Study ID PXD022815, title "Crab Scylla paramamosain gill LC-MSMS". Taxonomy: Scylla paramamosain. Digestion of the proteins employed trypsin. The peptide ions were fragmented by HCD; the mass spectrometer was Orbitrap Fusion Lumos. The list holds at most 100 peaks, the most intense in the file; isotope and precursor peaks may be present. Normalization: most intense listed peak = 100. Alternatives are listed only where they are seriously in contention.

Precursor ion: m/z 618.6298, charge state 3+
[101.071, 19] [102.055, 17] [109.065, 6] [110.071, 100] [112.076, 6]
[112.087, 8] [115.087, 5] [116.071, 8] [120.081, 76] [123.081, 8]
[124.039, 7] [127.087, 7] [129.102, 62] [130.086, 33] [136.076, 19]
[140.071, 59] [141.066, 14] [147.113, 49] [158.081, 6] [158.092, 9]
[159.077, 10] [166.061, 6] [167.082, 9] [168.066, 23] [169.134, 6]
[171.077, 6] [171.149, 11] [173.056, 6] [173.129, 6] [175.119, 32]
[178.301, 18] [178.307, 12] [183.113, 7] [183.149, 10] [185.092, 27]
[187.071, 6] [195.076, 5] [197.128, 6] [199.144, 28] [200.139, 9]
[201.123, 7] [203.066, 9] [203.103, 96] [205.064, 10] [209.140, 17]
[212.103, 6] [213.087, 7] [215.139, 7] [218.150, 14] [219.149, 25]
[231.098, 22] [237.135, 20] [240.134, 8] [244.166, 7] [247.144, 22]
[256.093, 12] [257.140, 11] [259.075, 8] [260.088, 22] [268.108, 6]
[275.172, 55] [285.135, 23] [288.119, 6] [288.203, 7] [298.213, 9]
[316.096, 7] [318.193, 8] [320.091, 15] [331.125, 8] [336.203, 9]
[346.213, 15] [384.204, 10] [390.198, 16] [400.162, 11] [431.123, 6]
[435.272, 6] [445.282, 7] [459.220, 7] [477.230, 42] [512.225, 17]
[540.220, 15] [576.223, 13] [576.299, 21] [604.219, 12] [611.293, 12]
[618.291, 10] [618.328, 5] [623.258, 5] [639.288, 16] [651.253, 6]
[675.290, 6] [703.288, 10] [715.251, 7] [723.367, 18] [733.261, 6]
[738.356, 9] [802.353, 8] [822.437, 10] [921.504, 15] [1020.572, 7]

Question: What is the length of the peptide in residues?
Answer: The peptide has 17 residues.

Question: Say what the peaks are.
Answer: [(110.071, "imm H"), (203.103, "a2"), (120.081, "imm F"), (129.102, "y1-H2O"), (275.172, "y3"), (147.113, "y1"), (477.230, "y5"), (130.086, "y1-NH3"), (231.098, "b2"), (260.088, "internal-SDG"), (576.299, "y6"), (723.367, "y7"), (102.055, "imm E"), (390.198, "y4"), (921.504, "y9"), (346.213, "internal-VVF"), (320.091, "internal-GM[Oxidation]D"), (218.150, "y2"), (400.162, "internal-DFH"), (822.437, "y8"), (384.204, "internal-FHV"), (298.213, "internal-VVV"), (200.139, "y2-H2O"), (336.203, "internal-HVV"), (331.125, "internal-SDGA"), (201.123, "y2-NH3"), (1020.572, "y10"), (213.087, "b2-H2O"), (459.220, "y5-H2O"), (445.282, "internal-VVVF"), (288.119, "b3"), (435.272, "internal-HVVV")]

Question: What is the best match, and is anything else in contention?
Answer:
* TEGM[Oxidation]DFHVVVFVSDGAK (secure)

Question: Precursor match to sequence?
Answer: That is an error of +0.5 ppm, since the calculated m/z is 618.6295.

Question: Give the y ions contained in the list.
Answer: y1, y2, y3, y4, y5, y6, y7, y8, y9 and y10.